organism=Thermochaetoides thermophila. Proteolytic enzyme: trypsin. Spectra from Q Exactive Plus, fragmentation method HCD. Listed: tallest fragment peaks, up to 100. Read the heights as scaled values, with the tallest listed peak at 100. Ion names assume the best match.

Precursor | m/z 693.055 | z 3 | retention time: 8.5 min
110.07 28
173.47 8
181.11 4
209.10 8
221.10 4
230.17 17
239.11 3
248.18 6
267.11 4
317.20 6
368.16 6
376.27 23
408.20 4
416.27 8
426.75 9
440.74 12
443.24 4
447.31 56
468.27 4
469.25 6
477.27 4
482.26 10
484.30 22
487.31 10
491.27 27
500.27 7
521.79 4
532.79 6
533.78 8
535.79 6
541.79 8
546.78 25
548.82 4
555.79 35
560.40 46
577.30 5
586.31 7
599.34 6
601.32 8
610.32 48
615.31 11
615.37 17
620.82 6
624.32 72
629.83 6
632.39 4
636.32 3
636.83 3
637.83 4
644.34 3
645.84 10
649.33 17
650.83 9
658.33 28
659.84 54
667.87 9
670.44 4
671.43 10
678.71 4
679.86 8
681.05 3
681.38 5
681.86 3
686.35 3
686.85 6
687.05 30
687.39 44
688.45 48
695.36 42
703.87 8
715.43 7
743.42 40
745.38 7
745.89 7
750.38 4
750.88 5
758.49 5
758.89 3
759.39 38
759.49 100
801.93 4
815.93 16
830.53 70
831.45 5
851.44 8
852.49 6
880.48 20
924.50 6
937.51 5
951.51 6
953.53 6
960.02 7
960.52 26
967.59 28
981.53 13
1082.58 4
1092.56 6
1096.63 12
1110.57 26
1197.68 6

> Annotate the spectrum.
mz,ion
110.07,imm(H)
181.11,int HA-CO
209.10,int HA
221.10,int HT-H2O
230.17,cleaved tag
239.11,int HT
267.11,int EH
317.20,b1
368.16,int HTE
376.27,y1
408.20,int HAAQ
416.27,b2
440.74,b6++
447.31,y2
482.26,b7-H2O++
484.30,y7++
487.31,b3
491.27,b7++
546.78,b8-H2O++
548.82,y8++
555.79,b8++
560.40,y3
599.34,y9++
615.31,b9-H2O++
615.37,b4
624.32,b9++
650.83,b10-H2O++
659.84,b10++
667.87,y10++
670.44,y4-H2O
671.43,y4-NH3
686.35,b11-H2O++
687.05,precursor-H2O+++
687.39,precursor-NH3+++
688.45,y4
695.36,b11++
715.43,a5
743.42,b5
750.38,b12-H2O++
750.88,b12-NH3++
759.39,b12++
759.49,y5
815.93,b13++
830.53,y6
831.45,y13++
851.44,b14++
880.48,b6
967.59,y7
981.53,b7
1082.58,a8
1092.56,b8-H2O
1096.63,y8
1110.57,b8
1197.68,y9

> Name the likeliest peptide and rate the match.
* [TMT6plex]-SVAQQHTEHAAQIAK[TMT6plex] - firm, 99%

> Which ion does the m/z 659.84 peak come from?
The identity of the m/z 659.84 peak is b10++: the first 10 residues (SVAQQHTEHA), charge 2+.

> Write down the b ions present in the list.
b1, b2, b3, b4, b5, b6, b7, b8, b9, b10, b11, b12, b13 and b14.